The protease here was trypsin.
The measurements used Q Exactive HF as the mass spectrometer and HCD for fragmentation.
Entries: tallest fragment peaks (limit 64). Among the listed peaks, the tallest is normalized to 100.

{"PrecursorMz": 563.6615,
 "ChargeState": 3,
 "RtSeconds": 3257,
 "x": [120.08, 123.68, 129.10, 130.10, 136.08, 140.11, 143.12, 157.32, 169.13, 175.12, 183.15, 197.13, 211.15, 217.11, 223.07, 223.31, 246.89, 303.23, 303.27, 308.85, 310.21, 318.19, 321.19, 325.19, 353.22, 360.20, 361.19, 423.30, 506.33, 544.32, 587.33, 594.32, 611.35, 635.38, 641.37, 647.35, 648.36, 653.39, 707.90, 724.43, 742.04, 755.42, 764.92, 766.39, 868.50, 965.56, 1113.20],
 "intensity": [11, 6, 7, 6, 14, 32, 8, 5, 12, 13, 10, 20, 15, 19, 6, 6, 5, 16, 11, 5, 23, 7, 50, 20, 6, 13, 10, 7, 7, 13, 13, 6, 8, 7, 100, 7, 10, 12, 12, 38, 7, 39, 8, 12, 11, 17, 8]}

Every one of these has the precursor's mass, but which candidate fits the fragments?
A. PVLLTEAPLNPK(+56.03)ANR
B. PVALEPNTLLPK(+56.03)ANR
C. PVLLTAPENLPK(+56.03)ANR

Select A (PVLLTEAPLNPK(+56.03)ANR). How many b and y ions does each candidate match? 13 for A, 6 for B and 9 for C.

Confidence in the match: 90%
Peaks accounted for: a_2 = 169.13 | y_1 = 175.12 | int(PL-CO) = 183.15 | b_2 = 197.13 | int(PL) = 211.15 | b_3 = 310.21 | y_5²⁺ = 321.19 | int(PLN) = 325.19 | int(PK(+56.03)A) = 353.22 | y_3 = 360.20 | b_4 = 423.30 | b_5-H2O = 506.33 | y_4 = 544.32 | b_6-H2O = 635.38 | y_5 = 641.37 | b_6 = 653.39 | b_7 = 724.43 | y_6 = 755.42 | y_7 = 868.50 | y_8 = 965.56